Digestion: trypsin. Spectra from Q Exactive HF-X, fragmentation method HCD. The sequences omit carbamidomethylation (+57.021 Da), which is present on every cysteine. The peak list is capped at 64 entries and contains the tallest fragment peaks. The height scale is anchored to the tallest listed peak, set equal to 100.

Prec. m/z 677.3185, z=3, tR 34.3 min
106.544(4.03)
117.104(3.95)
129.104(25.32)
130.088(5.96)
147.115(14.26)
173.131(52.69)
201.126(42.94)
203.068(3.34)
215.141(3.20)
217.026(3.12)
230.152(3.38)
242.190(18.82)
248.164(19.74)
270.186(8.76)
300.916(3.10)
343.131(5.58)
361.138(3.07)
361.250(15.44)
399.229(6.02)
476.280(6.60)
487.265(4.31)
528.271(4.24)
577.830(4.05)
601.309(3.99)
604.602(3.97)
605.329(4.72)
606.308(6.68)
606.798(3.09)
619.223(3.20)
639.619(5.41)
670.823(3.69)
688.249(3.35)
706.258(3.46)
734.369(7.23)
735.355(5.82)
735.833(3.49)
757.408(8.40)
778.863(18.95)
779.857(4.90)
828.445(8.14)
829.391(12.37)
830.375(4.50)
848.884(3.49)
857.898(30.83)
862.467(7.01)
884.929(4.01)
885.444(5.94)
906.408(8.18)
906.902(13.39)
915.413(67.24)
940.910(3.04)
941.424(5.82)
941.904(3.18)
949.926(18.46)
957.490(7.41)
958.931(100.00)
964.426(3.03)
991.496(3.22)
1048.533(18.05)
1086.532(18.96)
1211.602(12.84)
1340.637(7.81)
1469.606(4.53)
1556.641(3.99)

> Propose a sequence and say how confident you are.
1) ISN(deam)GTSEEYGEKEEDLTK (prob. 99%)

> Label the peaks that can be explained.
147.12 → y1
248.16 → y2
361.25 → y3
476.28 → y4
605.33 → y5
734.37 → y6
862.47 → y7
1048.53 → y9
1211.60 → y10
606.31 → y10++
1340.64 → y11
670.82 → y11++
735.36 → y12++
778.86 → y13++
829.39 → y14++
857.90 → y15++
915.41 → y16++
958.93 → y17++
639.62 → y17+++
201.13 → b2
129.10 → y1-H2O
130.09 → y1-NH3
230.15 → y2-H2O
906.41 → y16-H2O++
906.90 → y16-NH3++
949.93 → y17-H2O++
173.13 → a2
203.07 → internal-SN(deam)
215.14 → internal-LT